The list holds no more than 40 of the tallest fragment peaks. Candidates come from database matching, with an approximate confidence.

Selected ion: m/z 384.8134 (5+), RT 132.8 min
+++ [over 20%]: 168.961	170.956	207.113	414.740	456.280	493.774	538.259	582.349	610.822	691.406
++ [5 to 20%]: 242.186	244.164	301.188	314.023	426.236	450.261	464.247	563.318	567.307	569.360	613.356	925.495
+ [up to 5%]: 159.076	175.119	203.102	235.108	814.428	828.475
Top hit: LKVDLMSFSAHKVYGPK
Assignment confidence: very strong, 99%
Calculated mass: 1919.0339 Da
Error: -1.7 ppm
Explained intensity: 71%
Cleavages seen: 13 of 16
Protein match: Cysteine desulfurase IscS (iscS, Q88PK8)
Residues: 195-211
Protein's organism: Pseudomonas putida
Neutral mass: 1919.031 Da
Residues the ladder does not order: L1-K2, V3-D4, P16-K17
Peak assignments: 159.076 -> internal-SA, 207.113 -> internal-SF-28, 235.108 -> internal-SF, 242.186 -> b2, 244.164 -> y2, 301.188 -> y3, 414.740 -> y7^2, 450.261 -> y8^2, 456.280 -> b4, 464.247 -> y4, 493.774 -> y9^2, 563.318 -> y5, 567.307 -> y10^2, 569.360 -> b5, 610.822 -> y11^2, 691.406 -> y6, 828.475 -> y7

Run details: Derived from Pseudomonas putida KT2440. The sample: strain: PaW85 (KT2440 isogenic); material: whole cells; genotype: rluA deletion; medium: M9 glucose + casamino acids; time: mid-log phase. The sample was digested using trypsin. The mass spectrometer was LTQ Orbitrap XL.